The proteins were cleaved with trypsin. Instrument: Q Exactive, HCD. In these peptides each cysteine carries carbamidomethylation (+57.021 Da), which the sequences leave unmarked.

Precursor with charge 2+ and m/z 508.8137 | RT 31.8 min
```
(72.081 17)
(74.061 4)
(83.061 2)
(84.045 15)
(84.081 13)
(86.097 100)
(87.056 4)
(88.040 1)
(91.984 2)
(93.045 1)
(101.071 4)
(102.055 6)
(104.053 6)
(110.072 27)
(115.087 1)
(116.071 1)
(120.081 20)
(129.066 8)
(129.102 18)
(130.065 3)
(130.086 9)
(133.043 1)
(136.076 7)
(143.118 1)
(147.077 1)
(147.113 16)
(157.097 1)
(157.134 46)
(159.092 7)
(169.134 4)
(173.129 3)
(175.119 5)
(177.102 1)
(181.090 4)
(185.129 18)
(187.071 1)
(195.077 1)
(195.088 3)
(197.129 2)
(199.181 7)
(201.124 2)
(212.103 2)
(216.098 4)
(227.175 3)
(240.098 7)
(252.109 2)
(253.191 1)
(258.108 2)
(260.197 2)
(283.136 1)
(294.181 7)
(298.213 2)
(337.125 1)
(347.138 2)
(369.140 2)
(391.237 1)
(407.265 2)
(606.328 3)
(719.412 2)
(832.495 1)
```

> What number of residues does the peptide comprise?
9 residues in total.

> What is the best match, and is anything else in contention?
1. AILITNMLK [almost certain]

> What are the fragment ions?
86.097: Imm-L/I
157.134: a2
129.102: y1-H2O
185.129: b2
147.113: y1
84.081: Imm-K-NH3
130.086: y1-NH3
199.181: internal-IL-CO
104.053: Imm-M
74.061: Imm-T
87.056: Imm-N
216.098: internal-TN
606.328: y5
227.175: internal-IL
260.197: y2
347.138: internal-TNM
719.412: y6
298.213: b3
832.495: y7
391.237: y3

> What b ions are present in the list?
b2 and b3.

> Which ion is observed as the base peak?
The peak at m/z 86.097 comes from Imm-L/I, that is, the immonium ion of leucine or isoleucine.

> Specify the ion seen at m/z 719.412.
The peak at m/z 719.412 belongs to y6, i.e. the last 6 residues (ITNMLK), charge 1+.

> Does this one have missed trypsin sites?
No missed sites.